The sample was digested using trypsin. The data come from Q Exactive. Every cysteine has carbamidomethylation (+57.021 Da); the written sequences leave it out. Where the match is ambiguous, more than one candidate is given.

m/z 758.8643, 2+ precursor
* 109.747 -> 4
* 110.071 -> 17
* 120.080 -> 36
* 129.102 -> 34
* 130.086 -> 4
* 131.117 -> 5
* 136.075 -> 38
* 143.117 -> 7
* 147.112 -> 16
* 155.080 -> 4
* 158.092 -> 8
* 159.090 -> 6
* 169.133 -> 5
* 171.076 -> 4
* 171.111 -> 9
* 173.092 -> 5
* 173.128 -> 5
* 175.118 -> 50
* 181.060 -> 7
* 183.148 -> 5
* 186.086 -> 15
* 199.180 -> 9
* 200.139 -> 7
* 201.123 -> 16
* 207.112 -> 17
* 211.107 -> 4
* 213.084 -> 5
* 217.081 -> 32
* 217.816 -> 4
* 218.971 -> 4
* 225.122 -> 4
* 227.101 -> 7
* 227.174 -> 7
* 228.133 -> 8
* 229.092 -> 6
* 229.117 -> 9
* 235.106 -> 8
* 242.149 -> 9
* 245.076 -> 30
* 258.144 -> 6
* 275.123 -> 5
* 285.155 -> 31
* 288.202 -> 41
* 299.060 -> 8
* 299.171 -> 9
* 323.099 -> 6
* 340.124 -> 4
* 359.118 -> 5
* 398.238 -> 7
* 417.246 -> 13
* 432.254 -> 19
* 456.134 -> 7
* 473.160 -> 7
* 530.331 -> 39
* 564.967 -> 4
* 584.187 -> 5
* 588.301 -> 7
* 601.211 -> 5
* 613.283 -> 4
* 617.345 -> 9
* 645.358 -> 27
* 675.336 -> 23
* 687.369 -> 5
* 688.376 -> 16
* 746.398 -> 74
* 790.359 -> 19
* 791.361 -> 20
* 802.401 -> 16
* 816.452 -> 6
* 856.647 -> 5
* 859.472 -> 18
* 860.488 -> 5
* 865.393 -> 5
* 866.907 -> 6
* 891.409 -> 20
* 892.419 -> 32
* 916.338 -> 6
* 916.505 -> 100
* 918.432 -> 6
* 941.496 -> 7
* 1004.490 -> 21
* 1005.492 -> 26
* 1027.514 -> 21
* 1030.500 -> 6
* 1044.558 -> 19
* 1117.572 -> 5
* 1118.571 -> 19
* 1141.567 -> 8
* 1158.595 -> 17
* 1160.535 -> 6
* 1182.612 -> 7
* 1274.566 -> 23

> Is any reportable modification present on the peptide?
None.

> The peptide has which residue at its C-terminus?
Arginine, R.

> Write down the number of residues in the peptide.
Its length is 13 residues.

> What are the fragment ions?
| m/z | ion |
|---|---|
| 175.118 | y1 |
| 288.202 | y2 |
| 417.246 | y3 |
| 530.331 | y4 |
| 645.358 | y5 |
| 746.398 | y6 |
| 859.472 | y7 |
| 916.505 | y8 |
| 1044.558 | y9 |
| 1158.595 | y10 |
| 245.076 | b2 |
| 359.118 | b3 |
| 473.160 | b4 |
| 601.211 | b5 |
| 158.092 | y1-NH3 |
| 1141.567 | y10-NH3 |
| 456.134 | b4-NH3 |
| 584.187 | b5-NH3 |
| 217.081 | a2 |
| 299.171 | int. QGL |

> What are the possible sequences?
DENNQGLTDLEIR
Conf.: 99%

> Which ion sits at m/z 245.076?
Ion: b2. m/z: 245.076. Corresponds to the first 2 residues (DE), charge 1+.

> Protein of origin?
CYP4B1 (MEDL_45659, A0A8S3TVS7), residues 329 to 341.